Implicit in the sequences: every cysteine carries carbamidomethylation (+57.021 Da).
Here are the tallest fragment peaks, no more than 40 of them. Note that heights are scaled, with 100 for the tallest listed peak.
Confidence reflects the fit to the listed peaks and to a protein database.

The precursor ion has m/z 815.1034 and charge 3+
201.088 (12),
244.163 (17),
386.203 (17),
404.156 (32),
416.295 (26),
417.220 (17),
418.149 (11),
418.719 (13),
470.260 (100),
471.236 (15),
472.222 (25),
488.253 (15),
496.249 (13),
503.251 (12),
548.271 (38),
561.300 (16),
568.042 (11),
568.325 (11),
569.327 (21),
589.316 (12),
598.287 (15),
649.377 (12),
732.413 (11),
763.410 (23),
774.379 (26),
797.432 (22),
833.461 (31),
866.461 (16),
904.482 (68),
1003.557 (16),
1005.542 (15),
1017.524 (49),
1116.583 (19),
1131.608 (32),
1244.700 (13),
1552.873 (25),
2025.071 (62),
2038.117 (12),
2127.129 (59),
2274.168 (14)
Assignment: VAFTGSTEVGHLIQVAAGSSN(+0.98)LKR
Reliability: probable, 85%
Close rivals: something unlisted, outside chance, 15%
Modified residues: deamidation on N21
Calculated monoisotopic mass: 2442.2867 Da
Mass error: +0.7 ppm
Explained intensity: 30%
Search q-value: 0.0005
Taxon: Mus musculus
Measured neutral mass: 2442.288 Da
Ion assignments: 416.30 is y3, 417.22 is y8(2+), 797.43 is b16-NH3(2+), 833.46 is y8, 904.48 is y9, 1003.56 is y10, 1131.61 is y11, 1244.70 is y12, 2025.07 is y20

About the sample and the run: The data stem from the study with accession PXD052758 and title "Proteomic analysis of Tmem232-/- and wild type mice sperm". The sample was taken from Mus musculus. The protease used was trypsin. Data acquired on timsTOF Pro. Charge deconvolution was applied to those fragments whose charge was readable.